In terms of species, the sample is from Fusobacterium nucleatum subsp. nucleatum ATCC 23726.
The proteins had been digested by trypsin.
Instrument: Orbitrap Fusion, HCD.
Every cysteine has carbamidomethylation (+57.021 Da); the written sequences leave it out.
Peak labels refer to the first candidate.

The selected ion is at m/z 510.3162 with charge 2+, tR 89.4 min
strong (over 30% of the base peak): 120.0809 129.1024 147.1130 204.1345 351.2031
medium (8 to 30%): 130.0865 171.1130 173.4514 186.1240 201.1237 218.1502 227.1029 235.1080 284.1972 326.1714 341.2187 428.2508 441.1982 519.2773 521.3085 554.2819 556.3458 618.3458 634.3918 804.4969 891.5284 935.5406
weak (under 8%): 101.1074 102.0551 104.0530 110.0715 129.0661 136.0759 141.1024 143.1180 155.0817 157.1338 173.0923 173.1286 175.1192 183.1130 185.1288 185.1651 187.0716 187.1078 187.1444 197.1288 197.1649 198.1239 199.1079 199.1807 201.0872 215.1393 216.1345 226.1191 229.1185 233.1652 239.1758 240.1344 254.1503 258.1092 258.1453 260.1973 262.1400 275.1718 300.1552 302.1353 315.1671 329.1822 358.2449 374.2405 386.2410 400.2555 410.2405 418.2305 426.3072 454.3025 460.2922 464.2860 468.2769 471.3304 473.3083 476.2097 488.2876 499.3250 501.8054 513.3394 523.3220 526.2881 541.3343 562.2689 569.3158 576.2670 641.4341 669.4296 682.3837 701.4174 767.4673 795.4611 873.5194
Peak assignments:
y1 +K	147.11
y2 +G	204.13
y3 +F	351.20
y4 +L	464.29
y5 +G	521.31
y6 +L	634.39
y7++ +I	374.24
y8 +G	804.50
y9 +S	891.53
b2 +KS	216.13
b4 +GI	386.24
b5 +L	499.33
b6 +G	556.35
b7 +L	669.43
b9 +FG	873.52
y1-H2O	129.10
y1-NH3	130.09
y2-H2O	186.12
y2-NH3	187.11
b2-H2O	198.12
b2-NH3	199.11
a1	101.11
a4	358.24
a5	471.33
a7	641.43
p-NH3++	501.81
int SGI-H2O	240.13
int SGI	258.15
int GIL	284.20
int GILG	341.22
imm(F)	120.08
Candidates:
* KSGILGLFGK: firm
Formula: C48H82N12O12 | Monoisotopic mass: 1018.6175 Da | Share of listed intensity explained: 52% | Cleavages seen: 9 of 9 | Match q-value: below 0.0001 | From protein: Acetate kinase (ackA, Q8RED7) | Residues: 271-280 | Taxon: Fusobacterium nucleatum | Order taken from the database: none